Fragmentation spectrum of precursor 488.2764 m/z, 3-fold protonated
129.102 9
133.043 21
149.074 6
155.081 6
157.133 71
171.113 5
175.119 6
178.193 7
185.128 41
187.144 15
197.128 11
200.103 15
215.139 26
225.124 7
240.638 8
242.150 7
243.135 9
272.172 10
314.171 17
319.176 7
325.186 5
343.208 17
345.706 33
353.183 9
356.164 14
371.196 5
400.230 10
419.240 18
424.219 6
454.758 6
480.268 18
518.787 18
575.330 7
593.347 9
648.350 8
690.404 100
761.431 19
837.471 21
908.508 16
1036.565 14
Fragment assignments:
* 175.119 = y1 +R
* 272.172 = y2 +P
* 343.208 = y3 +A
* 480.268 = y4 +H
* 240.638 = y4²⁺
* 593.347 = y5 +L
* 690.404 = y6 +P
* 345.706 = y6²⁺
* 837.471 = y7 +F
* 419.240 = y7²⁺
* 908.508 = y8 +A
* 454.758 = y8²⁺
* 1036.565 = y10 +GA
* 518.787 = y10²⁺
* 575.330 = y11²⁺ +L
* 185.128 = b2 +AL
* 314.171 = b3 +E
* 157.133 = a2
* 171.113 = LG internal
* 200.103 = GAA internal
* 215.139 = LE-CO internal
* 225.124 = LE-H2O internal
* 242.150 = LGA internal
* 243.135 = LE internal
Candidate: ALELGAAFPLHAPR
Assignment confidence: 0.99
Lower-ranked matches: none close
Modified residues: none | Chemical formula: C68H107N19O17 | Calculated monoisotopic mass: 1461.8092 Da | Intensity explained: 76% | Protein: Regulator of G-protein signaling 9-binding protein (RGS9BP, Q6ZS82) | Position in protein: 96-109 | Measured neutral mass: 1461.807 Da | Order taken from the database: A1-L2, G5-A6

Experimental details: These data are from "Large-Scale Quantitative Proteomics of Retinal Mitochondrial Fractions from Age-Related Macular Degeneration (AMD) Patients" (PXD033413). Origin (species): Homo sapiens. The sample: material: retinal pigment epithelium, organelle-enriched fraction; clinical group: early AMD (Minnesota Grading System stage 2). Digestion was done with trypsin. Spectrometer: Orbitrap Fusion Lumos.